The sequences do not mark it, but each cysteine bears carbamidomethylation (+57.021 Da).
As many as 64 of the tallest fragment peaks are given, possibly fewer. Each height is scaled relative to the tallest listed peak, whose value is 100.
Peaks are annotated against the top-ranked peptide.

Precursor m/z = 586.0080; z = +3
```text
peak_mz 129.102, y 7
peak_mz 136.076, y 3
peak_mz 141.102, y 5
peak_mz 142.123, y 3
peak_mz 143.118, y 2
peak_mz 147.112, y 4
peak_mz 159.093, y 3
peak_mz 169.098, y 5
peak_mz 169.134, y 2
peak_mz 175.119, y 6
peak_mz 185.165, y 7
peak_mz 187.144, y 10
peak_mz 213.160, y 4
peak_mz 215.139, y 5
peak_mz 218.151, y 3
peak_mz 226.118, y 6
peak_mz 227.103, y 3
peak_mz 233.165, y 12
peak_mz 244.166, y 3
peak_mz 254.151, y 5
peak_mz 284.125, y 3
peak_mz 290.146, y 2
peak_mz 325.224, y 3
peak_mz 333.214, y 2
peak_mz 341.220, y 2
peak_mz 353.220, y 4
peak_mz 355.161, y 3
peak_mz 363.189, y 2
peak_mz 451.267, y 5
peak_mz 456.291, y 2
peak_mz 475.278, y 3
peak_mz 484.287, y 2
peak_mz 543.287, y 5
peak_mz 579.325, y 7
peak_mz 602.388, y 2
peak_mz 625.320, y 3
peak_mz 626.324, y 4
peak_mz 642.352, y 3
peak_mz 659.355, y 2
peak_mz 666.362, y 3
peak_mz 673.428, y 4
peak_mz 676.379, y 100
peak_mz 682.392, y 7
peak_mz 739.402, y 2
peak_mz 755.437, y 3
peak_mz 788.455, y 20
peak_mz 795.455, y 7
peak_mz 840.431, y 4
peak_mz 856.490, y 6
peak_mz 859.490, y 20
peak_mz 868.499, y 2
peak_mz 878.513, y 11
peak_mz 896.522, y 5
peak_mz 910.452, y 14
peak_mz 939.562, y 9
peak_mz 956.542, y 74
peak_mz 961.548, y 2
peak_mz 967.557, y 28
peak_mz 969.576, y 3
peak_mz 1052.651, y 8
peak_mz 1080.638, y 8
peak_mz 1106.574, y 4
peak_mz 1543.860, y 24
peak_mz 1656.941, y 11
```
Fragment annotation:
676.38,y5
967.56,b9
1543.86,y13
878.51,b8-H2O
1656.94,y14
187.14,internal-IT-CO
939.56,a9
1080.64,b10
1052.65,a10
682.39,b6
579.33,y4
185.17,a2
175.12,y1
226.12,internal-PQ
215.14,internal-IT
451.27,y3
896.52,b8
213.16,b2
475.28,b9-H2O²⁺
136.08,Y immonium
642.35,y11-NH3²⁺
227.10,internal-PE
659.36,y5-NH3
484.29,b9²⁺
961.55,y8
456.29,b4
Top hit: VLSRPEITALPQIYR (99%)
Modified residues: none
Molecular formula: C80H134N22O22
Calculated monoisotopic mass: 1755.0043 Da
Mass error: -1.2 ppm
Cleavages seen: 11 of 14
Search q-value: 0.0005
Protein's organism: Sordaria macrospora
Measured neutral mass: 1755.002 Da
Order taken from the database: S3-R4, P5-E6, I13-Y14

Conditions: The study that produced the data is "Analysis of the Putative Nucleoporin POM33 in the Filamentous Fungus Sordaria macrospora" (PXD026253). The biological source of the sample is Sordaria macrospora. Mycelium grown 3 d in liquid BMM; anti-TagRFP-T immunoprecipitation on Protein G Dynabeads; SDS-PAGE, lanes cut into 4 pieces, tryptic in-gel digestion, C18 StageTips; nanoLC C18 94 min gradient, Q Exactive HF, top10 HCD DDA; MaxQuant LFQ. Sample conditions: material: mycelium; medium: biomalt maize medium (BMM), liquid; time: 3 days growth; extract: anti-TagRFP-T pulldown, in-gel tryptic digest. Digested with trypsin. The measurements were made on Q Exactive HF. Peaks come from MaxQuant's processed lists, in which most multiply charged fragments are given as 1+.